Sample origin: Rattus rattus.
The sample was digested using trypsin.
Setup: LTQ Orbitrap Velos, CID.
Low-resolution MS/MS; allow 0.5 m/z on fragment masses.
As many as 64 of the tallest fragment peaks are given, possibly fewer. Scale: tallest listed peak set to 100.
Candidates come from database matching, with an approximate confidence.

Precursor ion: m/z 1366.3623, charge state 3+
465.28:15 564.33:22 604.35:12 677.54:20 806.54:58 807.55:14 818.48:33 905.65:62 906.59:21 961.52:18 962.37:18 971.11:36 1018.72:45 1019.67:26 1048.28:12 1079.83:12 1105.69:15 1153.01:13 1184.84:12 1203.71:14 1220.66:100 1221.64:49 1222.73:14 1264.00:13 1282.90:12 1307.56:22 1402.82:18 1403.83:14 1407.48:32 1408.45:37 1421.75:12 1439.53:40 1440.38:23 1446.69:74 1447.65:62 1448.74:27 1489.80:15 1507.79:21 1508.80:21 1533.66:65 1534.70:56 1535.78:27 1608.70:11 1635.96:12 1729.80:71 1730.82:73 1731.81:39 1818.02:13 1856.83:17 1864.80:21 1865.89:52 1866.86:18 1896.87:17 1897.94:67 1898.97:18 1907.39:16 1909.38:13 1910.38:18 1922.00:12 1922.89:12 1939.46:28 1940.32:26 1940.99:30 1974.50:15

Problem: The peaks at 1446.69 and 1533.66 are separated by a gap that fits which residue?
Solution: Subtraction gives 86.97, which matches the residue mass of serine (S) (87.03).

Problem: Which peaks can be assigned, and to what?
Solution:
  465.28 b1
  564.33 b2
  604.35 y5
  677.54 b3
  806.54 b4
  807.55 b4 M+1
  818.48 y7
  905.65 b5
  906.59 b5 M+1
  1018.72 b6
  1019.67 b6 M+1
  1079.83 y19²⁺
  1105.69 b7
  1184.84 b16²⁺
  1203.71 y10-NH3 or b8-NH3
  1220.66 y10
  1221.64 y10 M+1
  1282.90 b18²⁺
  1307.56 b9
  1402.82 b10-H2O
  1403.83 b10-H2O M+1
  1439.53 y23²⁺ or b21²⁺
  1446.69 y12
  1447.65 y12 M+1
  1489.80 b11-H2O
  1507.79 b11
  1508.80 b11 M+1
  1533.66 y13
  1534.70 y13 M+1
  1729.80 y15
  1730.82 y15 M+1
  1897.94 b29²⁺

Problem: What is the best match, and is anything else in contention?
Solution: {"[iTRAQ8plex]-C[Carbamidomethyl]VLEVISDSLSK[iTRAQ8plex]PSPM[Oxidation]PVSPEC[Carbamidomethyl]LETLQGDER": "confident"}

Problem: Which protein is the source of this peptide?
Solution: Chromogranin-A (Chga, P10354, Rattus norvegicus), residues 35 to 65.

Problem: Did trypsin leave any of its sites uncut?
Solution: No.

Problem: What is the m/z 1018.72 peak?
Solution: The peak at m/z 1018.72 comes from b6, that is, the first 6 residues (CVLEVI), charge 1+.

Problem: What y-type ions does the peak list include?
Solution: y5, y7, y10, y12, y13, y15 and y19.